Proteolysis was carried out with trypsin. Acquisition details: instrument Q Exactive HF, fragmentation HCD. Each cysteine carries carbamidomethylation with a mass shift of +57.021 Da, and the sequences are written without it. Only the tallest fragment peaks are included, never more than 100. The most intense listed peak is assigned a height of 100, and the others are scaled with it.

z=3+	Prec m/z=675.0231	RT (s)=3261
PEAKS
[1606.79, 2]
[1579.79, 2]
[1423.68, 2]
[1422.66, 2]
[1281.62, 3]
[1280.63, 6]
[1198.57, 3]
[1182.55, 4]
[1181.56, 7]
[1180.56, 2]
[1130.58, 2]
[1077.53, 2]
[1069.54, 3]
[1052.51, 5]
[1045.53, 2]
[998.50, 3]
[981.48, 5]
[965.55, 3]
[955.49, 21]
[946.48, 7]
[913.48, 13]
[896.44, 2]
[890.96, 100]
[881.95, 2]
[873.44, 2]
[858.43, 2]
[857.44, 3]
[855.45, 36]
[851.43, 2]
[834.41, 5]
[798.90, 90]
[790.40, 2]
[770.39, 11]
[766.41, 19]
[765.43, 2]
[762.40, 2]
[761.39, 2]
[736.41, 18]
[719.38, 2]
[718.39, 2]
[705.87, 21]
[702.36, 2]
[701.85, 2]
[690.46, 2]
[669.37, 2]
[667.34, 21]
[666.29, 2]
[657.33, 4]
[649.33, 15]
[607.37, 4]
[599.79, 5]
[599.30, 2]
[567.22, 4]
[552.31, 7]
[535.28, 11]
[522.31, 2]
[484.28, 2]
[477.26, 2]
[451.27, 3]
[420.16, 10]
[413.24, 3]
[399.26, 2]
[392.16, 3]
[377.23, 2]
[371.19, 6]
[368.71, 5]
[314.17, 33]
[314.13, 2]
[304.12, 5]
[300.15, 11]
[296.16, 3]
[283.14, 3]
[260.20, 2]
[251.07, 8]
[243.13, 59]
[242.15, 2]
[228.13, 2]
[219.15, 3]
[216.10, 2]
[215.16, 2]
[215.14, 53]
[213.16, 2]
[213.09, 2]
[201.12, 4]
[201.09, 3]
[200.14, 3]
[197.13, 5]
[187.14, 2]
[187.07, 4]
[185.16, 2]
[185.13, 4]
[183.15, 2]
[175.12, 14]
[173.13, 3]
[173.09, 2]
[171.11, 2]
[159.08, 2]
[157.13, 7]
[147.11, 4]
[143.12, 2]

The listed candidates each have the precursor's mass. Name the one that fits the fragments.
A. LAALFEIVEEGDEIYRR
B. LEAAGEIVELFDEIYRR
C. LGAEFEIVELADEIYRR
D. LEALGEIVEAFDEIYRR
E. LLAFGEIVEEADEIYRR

Answer: D (LEALGEIVEAFDEIYRR). Matched b and y fragment ions: 7 for A, 11 for B, 9 for C, 20 for D and 8 for E.

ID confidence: 0.99
Peak assignments:
ion	m/z
internal-LG-CO	143.12
internal-AL-CO	157.13
internal-GE-CO	159.08
internal-LG	171.11
internal-EA-CO	173.09
y1+	175.12
internal-AL	185.13
internal-IV-CO	185.16
internal-GE	187.07
internal-EA	201.09
internal-IV	213.16
a2+	215.14
internal-ALG	242.15
b2+	243.13
b3-H2O+	296.16
internal-LGE	300.15
b3+	314.17
y5++	368.71
internal-EALG	371.19
internal-LGEI	413.24
b5+	484.28
y8++	535.28
y9++	599.79
y4+	607.37
y10++	649.33
y11++	705.87
y5-H2O+	718.39
y5-NH3+	719.38
y5+	736.41
y12-H2O++	761.39
y12++	770.39
y13++	798.90
y6-NH3+	834.41
y6+	851.43
y14++	855.45
y15-H2O++	881.95
y15++	890.96
y16-H2O++	946.48
y16++	955.49
y7-NH3+	981.48
y7+	998.50
y8-NH3+	1052.51
y8+	1069.54
y9-NH3+	1181.56
y9+	1198.57
y10-NH3+	1280.63